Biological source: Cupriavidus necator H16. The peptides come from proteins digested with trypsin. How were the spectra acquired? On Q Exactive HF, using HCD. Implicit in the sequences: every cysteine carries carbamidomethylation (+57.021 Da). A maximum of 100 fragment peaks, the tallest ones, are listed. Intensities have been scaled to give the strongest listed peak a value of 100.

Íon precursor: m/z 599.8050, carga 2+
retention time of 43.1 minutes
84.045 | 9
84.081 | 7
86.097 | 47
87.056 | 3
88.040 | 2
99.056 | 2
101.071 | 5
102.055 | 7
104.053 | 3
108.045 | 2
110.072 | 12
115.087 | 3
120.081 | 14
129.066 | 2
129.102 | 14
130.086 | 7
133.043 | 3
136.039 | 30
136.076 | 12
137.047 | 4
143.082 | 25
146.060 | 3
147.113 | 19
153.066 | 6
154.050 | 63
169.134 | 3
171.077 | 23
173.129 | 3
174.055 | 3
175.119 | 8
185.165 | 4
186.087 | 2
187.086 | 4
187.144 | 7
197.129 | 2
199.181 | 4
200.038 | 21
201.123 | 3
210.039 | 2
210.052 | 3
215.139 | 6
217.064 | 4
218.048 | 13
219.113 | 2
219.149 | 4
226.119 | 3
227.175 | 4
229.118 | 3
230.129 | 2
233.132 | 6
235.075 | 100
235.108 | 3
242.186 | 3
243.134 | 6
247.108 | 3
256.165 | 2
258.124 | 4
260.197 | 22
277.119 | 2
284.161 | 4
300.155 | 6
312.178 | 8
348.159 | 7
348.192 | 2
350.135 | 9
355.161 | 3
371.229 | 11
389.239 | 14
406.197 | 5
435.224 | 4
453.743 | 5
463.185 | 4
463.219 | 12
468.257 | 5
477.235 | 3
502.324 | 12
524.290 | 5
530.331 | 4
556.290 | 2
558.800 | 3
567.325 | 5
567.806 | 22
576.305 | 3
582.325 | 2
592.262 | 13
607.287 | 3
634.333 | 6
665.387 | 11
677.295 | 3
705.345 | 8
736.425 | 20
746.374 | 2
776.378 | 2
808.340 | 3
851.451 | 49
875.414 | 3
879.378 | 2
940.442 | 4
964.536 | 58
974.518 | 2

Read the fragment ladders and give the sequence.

The precursor has m/z 599.8050 and charge 2+, which gives a neutral mass of 1197.595 Da.

Series: y; read from: C-terminus; start: water plus a proton (19.018):
y1 147.113: +128.095 = K
y2 260.197: +113.084 = L/I
y3 389.239: +129.042 = E
y4 502.324: +113.085 = L/I
y5 665.387: +163.063 = Y
y6 736.425: +71.038 = A
y7 851.451: +115.026 = D
y8 964.536: +113.085 = L/I
Final y -> MH+: 234.07 = possibly M(+15.99) + S

b ladder (N-terminus first), start = proton (1.007):
b2 235.075: +234.068 = possibly M(+15.99) + S
b3 348.159: +113.084 = L/I
b4 463.185: +115.026 = D

Together the steps give (234.068 Da)LDAYLELK, with each open stretch written as its mass. L = Leu or Ile.

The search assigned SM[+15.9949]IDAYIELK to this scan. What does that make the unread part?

234.068 = SM[+15.9949] (calculated 234.067)
Total: 1197.595 Da calculated, 1197.595 Da from the precursor.

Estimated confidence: secure, 99%
Fragment annotation:
84.045 immonium E-H2O
84.081 immonium K-NH3
86.097 immonium L/I
88.040 immonium D
102.055 immonium E
104.053 immonium M
129.102 y1-H2O
130.086 y1-NH3
136.076 immonium Y
147.113 y1
171.077 b2-CH4SO
201.123 int ID-CO
215.139 int IE-CO
217.064 b2-H2O
229.118 int ID
235.075 b2
235.108 int AY
242.186 y2-H2O
243.134 int IE
260.197 y2
284.161 b3-CH4SO
300.155 int IDA
348.159 b3
348.192 int AYI
350.135 int DAY
371.229 y3-H2O
389.239 y3
406.197 int YIE
463.185 b4
463.219 int IDAY
477.235 int AYIE
502.324 y4
524.290 y9-CH4SO++
556.290 y9++
567.806 precursor-CH4SO++
665.387 y5
736.425 y6
746.374 b7-CH4SO
851.451 y7
875.414 b8-CH4SO
964.536 y8